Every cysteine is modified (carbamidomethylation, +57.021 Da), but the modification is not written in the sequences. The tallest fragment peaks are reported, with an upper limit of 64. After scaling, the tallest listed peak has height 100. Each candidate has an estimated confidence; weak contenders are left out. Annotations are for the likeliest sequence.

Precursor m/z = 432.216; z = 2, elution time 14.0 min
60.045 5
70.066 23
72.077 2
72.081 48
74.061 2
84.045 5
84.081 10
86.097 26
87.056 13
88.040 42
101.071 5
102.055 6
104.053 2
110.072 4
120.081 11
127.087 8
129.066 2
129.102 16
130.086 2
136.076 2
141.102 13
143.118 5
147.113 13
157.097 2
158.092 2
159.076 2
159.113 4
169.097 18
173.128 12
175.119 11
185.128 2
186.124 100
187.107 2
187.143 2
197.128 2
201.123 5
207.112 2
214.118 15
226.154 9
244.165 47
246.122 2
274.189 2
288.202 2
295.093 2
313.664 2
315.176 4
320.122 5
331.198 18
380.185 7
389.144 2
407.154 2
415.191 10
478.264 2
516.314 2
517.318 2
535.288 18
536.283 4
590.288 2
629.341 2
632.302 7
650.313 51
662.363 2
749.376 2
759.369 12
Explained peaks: 147.113 (y1) | 244.165 (y2) | 331.198 (y3) | 478.264 (y4) | 535.288 (y5) | 650.313 (y6) | 749.376 (y7) | 214.118 (b2) | 129.102 (y1-18) | 130.086 (y1-17) | 226.154 (y2-18) | 632.302 (y6-18) | 87.056 (a1) | 186.124 (a2) | 320.122 (internal DGF) | 407.154 (internal DGFS) | 60.045 (S immonium) | 70.066 (P immonium) | 72.081 (V immonium) | 84.081 (K-17 immonium) | 88.040 (D immonium) | 120.081 (F immonium)
Proposed peptides:
* NVDGFSPK - very strong, 99%
Chemical formula: C38H58N10O13
Bonds covered: 7 of 7
Protein match: CCA tRNA nucleotidyltransferase 1, mitochondrial (TRNT1, Q96Q11)
Location: 284-291
Observed mass: 862.417 Da
Residues whose order the peaks leave open: none

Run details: Sample: Homo sapiens. The sample: run type: fraction series; strain: Hep3B; material: cells; health: hepatocellular carcinoma; method: Q Exactive, data-dependent LC-MS/MS; fraction: fraction 21. Fragmentation = HCD.